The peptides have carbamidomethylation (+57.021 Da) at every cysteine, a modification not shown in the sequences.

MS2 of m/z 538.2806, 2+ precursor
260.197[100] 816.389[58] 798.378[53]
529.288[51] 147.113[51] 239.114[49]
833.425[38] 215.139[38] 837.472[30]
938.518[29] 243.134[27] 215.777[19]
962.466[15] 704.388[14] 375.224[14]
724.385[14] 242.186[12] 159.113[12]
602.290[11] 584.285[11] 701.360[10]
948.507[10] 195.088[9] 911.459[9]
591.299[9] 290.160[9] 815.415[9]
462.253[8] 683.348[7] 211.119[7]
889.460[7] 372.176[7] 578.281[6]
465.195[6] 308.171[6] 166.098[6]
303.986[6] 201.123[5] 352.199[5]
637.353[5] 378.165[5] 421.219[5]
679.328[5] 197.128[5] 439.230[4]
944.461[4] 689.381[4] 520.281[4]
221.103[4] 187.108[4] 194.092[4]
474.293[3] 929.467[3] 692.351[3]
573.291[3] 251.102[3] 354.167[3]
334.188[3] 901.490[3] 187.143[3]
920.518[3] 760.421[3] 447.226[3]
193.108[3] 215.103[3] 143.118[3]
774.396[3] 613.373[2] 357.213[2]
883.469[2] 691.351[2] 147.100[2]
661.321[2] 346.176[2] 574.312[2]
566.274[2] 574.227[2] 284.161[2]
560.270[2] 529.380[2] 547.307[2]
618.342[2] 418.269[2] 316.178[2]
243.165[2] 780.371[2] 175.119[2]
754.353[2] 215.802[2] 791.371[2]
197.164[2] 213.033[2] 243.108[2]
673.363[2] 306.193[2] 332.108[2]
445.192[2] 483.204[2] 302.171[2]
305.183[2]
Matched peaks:
147.113: y1
260.197: y2
375.224: y3
462.253: y4
591.299: y5
704.388: y6
833.425: y7
962.466: y8
243.134: b2
372.176: b3
242.186: y2-H2O
357.213: y3-H2O
573.291: y5-H2O
815.415: y7-H2O
944.461: y8-H2O
354.167: b3-H2O
215.139: a2
332.108: ESD internal
445.192: LESD internal
Putative peptide: LEELESDIK [0.99]
Molecular formula: C46H78N10O19
Monoisotopic mass: 1074.5445 Da
Precursor mass error: +2.0 ppm
Matched intensity: 38%
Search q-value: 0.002
Protein match: Nesprin-2 (SYNE2, F1MF78)
Residues: 1187-1195
Species: Bos taurus
Probably mixed in: HTLSYVDIK [z=2] - b2 239.114, b3 352.199, b4 439.230, y4 474.293, b5 602.290, y5 637.353, b6 701.360, y6 724.385, b7 816.389, y7 837.472, b8 929.467, y8 938.518

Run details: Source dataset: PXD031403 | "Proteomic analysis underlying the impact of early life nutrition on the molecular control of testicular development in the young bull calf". Sampled organism(s): Bos taurus. Conditions of this sample: material: testes parenchyma. The enzyme used for digestion was trypsin. The instrument was Q Exactive, and the fragmentation method was HCD.